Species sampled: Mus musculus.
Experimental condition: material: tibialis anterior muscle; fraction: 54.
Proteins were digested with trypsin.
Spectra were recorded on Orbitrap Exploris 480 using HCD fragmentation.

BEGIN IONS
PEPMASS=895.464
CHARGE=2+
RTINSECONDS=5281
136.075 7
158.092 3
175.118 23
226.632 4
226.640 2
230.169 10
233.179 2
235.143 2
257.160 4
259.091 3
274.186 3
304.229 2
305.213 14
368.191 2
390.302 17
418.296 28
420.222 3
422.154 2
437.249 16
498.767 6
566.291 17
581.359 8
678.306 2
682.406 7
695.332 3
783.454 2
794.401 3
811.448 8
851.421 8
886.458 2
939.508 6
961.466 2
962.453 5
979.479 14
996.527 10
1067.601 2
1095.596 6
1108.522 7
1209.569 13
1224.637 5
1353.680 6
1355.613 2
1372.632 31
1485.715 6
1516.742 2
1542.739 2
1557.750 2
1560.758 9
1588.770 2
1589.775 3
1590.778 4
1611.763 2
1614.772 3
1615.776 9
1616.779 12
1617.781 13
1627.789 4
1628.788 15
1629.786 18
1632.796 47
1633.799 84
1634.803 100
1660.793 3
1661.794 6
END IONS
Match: (tmtpro)-IYTEQGVEEYVR
Match confidence: 0.99
Also possible: none
Modified residues: a TMTpro tag on the N-terminus
Formula: C74[13C]7H125N17[15N]2O26
Monoisotopic mass: 1788.9219 Da
Cleavages seen: 11 of 11
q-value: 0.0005
Source protein: Cytosolic 5'-nucleotidase 1A (Nt5c1a, A3KFX0)
Interpreted peaks:
immonium Y: 136.075
y1-NH3: 158.092
y1: 175.118
y2-NH3: 257.160
internal EE: 259.091
y2: 274.186
cleaved tag: 305.213
a1: 390.302
b1: 418.296
y3-NH3: 420.222
internal EEY: 422.154
y3: 437.249
y4: 566.291
b2: 581.359
y5-NH3: 678.306
b3: 682.406
y5: 695.332
a4: 783.454
y6: 794.401
b4: 811.448
y7: 851.421
parent-H2O++: 886.458
b5: 939.508
y8-H2O: 961.466
y8-NH3: 962.453
y8: 979.479
b6: 996.527
a7: 1067.601
b7: 1095.596
y9: 1108.522
y10: 1209.569
b8: 1224.637
b9: 1353.680
y11-NH3: 1355.613
y11: 1372.632
b10: 1516.742